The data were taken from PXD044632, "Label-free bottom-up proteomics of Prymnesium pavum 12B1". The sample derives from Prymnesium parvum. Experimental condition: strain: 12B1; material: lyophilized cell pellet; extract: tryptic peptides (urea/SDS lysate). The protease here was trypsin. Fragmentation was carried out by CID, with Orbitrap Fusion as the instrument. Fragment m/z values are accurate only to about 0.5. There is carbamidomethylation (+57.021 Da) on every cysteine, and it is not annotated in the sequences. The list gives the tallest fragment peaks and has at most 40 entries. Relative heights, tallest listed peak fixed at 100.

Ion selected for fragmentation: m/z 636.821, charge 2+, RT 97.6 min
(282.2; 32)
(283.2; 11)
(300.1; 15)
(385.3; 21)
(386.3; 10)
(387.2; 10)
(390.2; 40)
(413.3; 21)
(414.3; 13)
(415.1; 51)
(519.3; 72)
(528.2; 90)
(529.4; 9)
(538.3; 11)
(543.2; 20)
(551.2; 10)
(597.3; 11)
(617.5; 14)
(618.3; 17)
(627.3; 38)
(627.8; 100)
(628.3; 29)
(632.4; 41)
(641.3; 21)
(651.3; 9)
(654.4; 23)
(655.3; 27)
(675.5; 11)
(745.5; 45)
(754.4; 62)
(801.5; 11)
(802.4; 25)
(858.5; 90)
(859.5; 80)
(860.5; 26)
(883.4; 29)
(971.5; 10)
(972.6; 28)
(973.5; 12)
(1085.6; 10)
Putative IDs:
1) (+27.99)-DGDVLLLENTR 85%
PTMs: formylation on the N-terminus
Monoisotopic mass: 1271.6357 Da
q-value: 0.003
Neutral mass: 1271.627 Da
Annotation:
  390.2 y3
  519.3 y4
  632.4 y5
  745.5 y6
  858.5 y7
  415.1 b4
  528.2 b5
  641.3 b6
  754.4 b7
  883.4 b8
  627.8 parent-H2O^2
  529.4 b5 isotope